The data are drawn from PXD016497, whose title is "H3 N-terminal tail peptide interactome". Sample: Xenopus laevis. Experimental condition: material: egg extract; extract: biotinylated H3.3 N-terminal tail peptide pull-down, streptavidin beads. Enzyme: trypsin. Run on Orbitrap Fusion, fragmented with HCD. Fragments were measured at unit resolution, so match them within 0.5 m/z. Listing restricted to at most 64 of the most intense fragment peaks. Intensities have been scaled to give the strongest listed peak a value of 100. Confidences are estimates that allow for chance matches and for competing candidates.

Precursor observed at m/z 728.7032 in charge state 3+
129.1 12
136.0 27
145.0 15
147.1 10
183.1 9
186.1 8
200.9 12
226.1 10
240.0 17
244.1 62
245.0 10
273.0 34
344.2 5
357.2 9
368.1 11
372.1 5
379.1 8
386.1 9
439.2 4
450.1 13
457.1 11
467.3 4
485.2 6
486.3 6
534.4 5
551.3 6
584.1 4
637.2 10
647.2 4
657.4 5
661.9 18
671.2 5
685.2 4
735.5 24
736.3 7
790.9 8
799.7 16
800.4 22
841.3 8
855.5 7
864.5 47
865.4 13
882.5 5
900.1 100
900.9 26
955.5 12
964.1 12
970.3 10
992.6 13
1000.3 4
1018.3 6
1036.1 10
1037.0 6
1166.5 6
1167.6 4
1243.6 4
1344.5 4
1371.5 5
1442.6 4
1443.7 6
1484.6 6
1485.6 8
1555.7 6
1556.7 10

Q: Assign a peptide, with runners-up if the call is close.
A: (ac)-ASGQAEEFRPVELGGQELPK
Confidence: confident

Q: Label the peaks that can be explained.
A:
129.1: y(1)-H2O
147.1: y(1)
183.1: b(2)-H2O
200.9: b(2)
226.1: y(2)-H2O
240.0: b(3)-H2O
244.1: y(2)
357.2: y(3)
368.1: b(4)-H2O
386.1: b(4)
439.2: b(5)-H2O
457.1: b(5)
486.3: y(4)
584.1: y(11)++
661.9: y(12)++
671.2: y(6)
735.5: y(13)++
790.9: y(14)-H2O++
799.7: y(14)++
841.3: y(8)
855.5: y(15)-H2O++
864.5: y(15)++
900.1: y(16)++
964.1: y(17)++
970.3: y(9)
992.6: y(18)++
1000.3: b(9)-H2O
1018.3: b(9)
1036.1: y(19)++
1166.5: y(11)
1167.6: y(11) isotope

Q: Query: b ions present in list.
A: b2, b4, b5 and b9.